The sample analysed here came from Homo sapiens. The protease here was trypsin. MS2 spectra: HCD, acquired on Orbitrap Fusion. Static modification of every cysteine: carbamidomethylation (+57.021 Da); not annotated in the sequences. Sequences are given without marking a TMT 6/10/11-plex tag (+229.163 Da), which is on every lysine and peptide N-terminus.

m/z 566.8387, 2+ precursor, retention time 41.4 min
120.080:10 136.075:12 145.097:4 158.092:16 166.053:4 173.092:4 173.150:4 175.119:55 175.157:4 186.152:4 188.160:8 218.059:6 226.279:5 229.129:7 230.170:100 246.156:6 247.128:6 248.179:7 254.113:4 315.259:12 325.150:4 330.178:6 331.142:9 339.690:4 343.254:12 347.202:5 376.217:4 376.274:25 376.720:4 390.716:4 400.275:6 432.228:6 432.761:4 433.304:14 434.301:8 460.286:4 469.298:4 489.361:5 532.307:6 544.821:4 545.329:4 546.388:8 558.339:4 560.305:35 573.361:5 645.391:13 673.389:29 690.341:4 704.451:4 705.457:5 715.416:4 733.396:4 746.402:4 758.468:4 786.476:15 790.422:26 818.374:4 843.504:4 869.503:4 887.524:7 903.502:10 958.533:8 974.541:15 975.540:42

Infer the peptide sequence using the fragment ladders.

The precursor sits at m/z 566.8387 with charge 2+, so the neutral mass is 1131.663 Da.

Starting from water plus a proton (19.018), the y series reads from the C-terminus:
y1 175.119: +156.101 = R
y2 246.156: +71.037 = A
y3 347.202: +101.046 = T
y4 460.286: +113.084 = L/I
y5 573.361: +113.075 = L/I
y6 733.396: +160.035 = C(+57.02)
y7 790.422: +57.026 = G
Going from the last y ion to the whole peptide (MH+): 342.25 = L/I with the terminal +229.16

In the b series, reading runs from the N-terminus and begins at a proton (1.007):
b1 343.254: +342.247 = L/I with the terminal +229.16
b2 400.275: +57.021 = G
b3 560.305: +160.030 = C(+57.02)
b4 673.389: +113.084 = L/I
b5 786.476: +113.087 = L/I
b6 887.524: +101.048 = T
What remains between the final b ion and the whole peptide (MH+, less water)? 227.14 = perhaps A + R, or L/I + N, or Q + V (order unknown)

IGCIITAR is the matched peptide, and its calculated mass is 1131.664 Da. The masses do not tell L from I, so that choice is not read from the ladders.

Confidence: 99%
Labelled peaks:
- 158.092: y1-17
- 175.119: y1
- 229.129: y2-17
- 230.170: cleaved tag
- 246.156: y2
- 315.259: a1
- 330.178: y3-17
- 331.142: int GCI
- 343.254: b1
- 347.202: y3
- 400.275: b2
- 460.286: y4
- 532.307: a3
- 560.305: b3
- 573.361: y5
- 645.391: a4
- 673.389: b4
- 733.396: y6
- 786.476: b5
- 790.422: y7
- 869.503: b6-18
- 887.524: b6